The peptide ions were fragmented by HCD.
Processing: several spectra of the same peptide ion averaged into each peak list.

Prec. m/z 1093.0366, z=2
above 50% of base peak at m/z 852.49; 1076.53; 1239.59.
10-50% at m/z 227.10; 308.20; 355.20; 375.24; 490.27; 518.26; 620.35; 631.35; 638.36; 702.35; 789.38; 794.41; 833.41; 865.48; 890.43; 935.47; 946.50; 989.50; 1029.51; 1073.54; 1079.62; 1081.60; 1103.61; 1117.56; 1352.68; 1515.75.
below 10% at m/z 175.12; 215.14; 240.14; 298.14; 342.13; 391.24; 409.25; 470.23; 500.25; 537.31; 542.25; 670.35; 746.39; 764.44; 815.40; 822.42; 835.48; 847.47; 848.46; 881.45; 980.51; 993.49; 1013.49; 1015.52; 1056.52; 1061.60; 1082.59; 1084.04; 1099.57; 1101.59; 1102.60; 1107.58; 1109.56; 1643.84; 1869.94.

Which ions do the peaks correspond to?
1239.59 y11+; 1076.53 y10+; 1515.75 y13+; 1352.68 y12+; 935.47 y16++; 890.43 y8+; 355.20 int PEK; 375.24 y3+; 702.35 y6+; 789.38 y7+; 490.27 y4+; 833.41 b7+; 989.50 y9+; 227.10 int PE; 946.50 b8+; 794.41 int PEKYLY; 631.35 int PEKYL; 518.26 int PEKY; 815.40 b7-H2O+; 175.12 y1+; 822.42 y14++; 1084.04 p-H2O++; 1109.56 b9+; 542.25 b5+; 342.13 int DPE; 1643.84 y14+; 670.35 b6+; 470.23 int DPEK; 1869.94 y16+; 298.14 b3-H2O+

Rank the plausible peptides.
{"VTDPEKYLYSVTSPDDSLR": "99%"}

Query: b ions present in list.
b5, b6, b7, b8 and b9.

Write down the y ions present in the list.
y1, y3, y4, y6, y7, y8, y9, y10, y11, y12, y13, y14 and y16.

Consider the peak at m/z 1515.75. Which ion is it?
That peak, m/z 1515.75, is y13+: the last 13 residues (YLYSVTSPDDSLR), charge 1+.